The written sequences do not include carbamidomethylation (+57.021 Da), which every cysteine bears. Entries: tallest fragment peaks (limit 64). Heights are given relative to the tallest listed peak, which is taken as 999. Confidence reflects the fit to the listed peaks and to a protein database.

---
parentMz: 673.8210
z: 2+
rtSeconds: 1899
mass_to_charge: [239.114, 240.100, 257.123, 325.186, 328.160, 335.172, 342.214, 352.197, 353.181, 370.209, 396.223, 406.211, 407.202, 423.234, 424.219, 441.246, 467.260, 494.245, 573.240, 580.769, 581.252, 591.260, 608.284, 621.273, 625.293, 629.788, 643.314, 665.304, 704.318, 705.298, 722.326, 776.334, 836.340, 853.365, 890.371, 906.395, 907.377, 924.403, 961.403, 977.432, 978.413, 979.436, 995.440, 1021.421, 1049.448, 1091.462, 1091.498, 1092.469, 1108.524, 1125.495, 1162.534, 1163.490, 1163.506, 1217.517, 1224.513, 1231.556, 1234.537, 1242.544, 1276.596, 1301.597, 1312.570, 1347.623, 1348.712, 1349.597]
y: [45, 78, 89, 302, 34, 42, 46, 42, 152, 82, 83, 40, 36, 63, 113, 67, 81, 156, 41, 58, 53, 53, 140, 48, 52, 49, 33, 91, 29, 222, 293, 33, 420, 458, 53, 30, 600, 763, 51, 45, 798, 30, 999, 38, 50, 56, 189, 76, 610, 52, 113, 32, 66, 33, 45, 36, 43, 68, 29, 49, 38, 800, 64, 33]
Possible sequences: not identified
Observed mass: 1345.627 Da

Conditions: organism=Chryseobacterium nematophagum. The sample: material: culture supernatant (secreted proteins); genotype: wild type; time: overnight culture; extract: TCA precipitation. Digestion of the proteins employed trypsin. Note that the instrument was timsTOF HT.